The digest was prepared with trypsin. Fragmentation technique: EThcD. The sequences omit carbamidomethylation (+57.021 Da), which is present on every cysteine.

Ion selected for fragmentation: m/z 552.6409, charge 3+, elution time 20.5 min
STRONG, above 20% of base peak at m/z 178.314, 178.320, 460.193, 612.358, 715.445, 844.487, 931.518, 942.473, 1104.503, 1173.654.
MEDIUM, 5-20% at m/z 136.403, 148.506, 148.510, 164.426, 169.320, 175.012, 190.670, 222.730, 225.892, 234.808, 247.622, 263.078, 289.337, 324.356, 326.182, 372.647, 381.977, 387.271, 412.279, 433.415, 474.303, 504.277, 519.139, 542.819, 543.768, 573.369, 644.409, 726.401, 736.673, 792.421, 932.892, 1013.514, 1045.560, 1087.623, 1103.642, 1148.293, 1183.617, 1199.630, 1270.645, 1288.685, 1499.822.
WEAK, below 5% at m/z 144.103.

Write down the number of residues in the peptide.
Peptide length = 15 residues.

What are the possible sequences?
KLQSVAAESNKDLPR
Estimated probability: 99%

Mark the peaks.
- 387.271: c3
- 474.303: c4
- 573.369: c5
- 612.358: z5
- 644.409: c6
- 715.445: c7
- 726.401: z6
- 844.487: c8
- 931.518: c9
- 942.473: z8
- 1013.514: z9
- 1045.560: c10
- 1173.654: c11
- 1183.617: z11
- 1199.630: y11
- 1270.645: z12
- 1288.685: c12

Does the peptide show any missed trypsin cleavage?
2 left uncut: after K1 and K11.

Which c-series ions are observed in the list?
c3, c4, c5, c6, c7, c8, c9, c10, c11 and c12.

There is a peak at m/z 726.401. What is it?
You are looking at z6 at m/z 726.401, which corresponds to the last 6 residues (NKDLPR), charge 1+.